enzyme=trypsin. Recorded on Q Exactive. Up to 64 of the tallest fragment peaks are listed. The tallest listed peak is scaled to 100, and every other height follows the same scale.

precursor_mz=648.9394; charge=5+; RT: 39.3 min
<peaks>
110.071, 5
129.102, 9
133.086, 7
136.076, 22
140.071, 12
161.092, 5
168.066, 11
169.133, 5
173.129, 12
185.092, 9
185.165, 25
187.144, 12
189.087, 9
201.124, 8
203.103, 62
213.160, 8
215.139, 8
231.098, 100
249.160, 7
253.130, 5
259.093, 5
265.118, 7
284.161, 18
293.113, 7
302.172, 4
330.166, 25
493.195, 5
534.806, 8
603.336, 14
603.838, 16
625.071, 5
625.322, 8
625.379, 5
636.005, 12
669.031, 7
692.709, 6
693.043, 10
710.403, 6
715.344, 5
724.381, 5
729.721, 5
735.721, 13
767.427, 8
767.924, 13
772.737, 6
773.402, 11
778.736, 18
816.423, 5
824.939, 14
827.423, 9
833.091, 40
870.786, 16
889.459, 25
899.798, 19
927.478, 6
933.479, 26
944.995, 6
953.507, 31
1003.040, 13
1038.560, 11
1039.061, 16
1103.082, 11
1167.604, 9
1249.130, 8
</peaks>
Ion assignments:
625.379	y5
534.806	y8^2 +WTR
603.336	y9^2 +H
710.403	y11^2 +TI
767.427	y12^2 +N
824.939	y13^2 +D
889.459	y14^2 +E
953.507	y15^2 +K
636.005	y15^3
1003.040	y16^2 +V
669.031	y16^3
1038.560	y17^2 +A
692.709	y17^3
1103.082	y18^2 +E
735.721	y18^3
1167.604	y19^2 +E
778.736	y19^3
1249.130	y20^2 +Y
833.091	y20^3
870.786	y21^3 +L
899.798	y22^3 +S
933.479	y23^3 +T
231.098	b2 +TE
330.166	b3 +V
816.423	y13-NH3^2
944.995	y15-NH3^2
203.103	a2
302.172	a3
161.092	int(TS-CO)
173.129	int(SL-CO)
185.165	int(VL-CO)
187.144	int(LT-CO)
189.087	int(TS)
201.124	int(SL)
213.160	int(VL)
215.139	int(LT)
259.093	int(EE)
265.118	int(YE-CO)
293.113	int(YE)
493.195	int(YEEA)
110.071	Imm-H
136.076	Imm-Y
603.838	y9^2+i
693.043	y17^3+i
767.924	y12^2+i
1039.061	y17^2+i
Interpretation: TEVLTSLYEEAVKEDNTIHWTRPQKPR (very strong, 99%)
Modified residues: none
Molecular formula: C143H226N40O46
Precursor mass error: +1.0 ppm
Bonds covered: 18 of 26
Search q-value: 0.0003
Organism: Bos taurus
Residues the ladder does not order: T1-E2, T17-I18, W20-R22, P23-R27